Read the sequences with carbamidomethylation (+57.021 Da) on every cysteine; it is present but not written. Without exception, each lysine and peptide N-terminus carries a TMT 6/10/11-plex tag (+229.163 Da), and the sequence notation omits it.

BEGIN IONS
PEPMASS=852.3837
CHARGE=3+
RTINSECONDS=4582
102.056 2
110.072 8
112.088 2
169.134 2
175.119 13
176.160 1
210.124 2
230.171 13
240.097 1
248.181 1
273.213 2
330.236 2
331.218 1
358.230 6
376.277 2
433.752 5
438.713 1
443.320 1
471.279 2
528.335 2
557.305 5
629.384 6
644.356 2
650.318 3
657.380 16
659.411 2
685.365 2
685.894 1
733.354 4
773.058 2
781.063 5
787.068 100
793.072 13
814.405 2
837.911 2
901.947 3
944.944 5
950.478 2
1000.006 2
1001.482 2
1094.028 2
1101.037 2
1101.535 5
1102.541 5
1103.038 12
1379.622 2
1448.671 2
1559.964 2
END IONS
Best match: GALGEPS[Phospho]APS[Phospho]AREEEQPVGER
Probability: 90%
Theoretical neutral mass: 2554.1305 Da | Precursor error: -0.5 ppm | Share of listed intensity explained: 28% | Taxon: Mus musculus
Peak annotations:
ion	m/z
immonium E	102.056
immonium R-17	112.088
y1	175.119
whole tag	230.171
a2	330.236
b2	358.230
a3	443.320
b4	528.335
y5	557.305
a5	629.384
y11^2+	650.318
b5	657.380
y6	685.365
y13-98^2+	733.354
y7	814.405

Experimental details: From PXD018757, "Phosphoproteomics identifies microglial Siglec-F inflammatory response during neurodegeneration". Organism(s): Mus musculus. Sample conditions: method: TMT labelled, phosphopeptide enrichment, LC-MS/MS. For digestion, trypsin was used. Precursors were fragmented using HCD.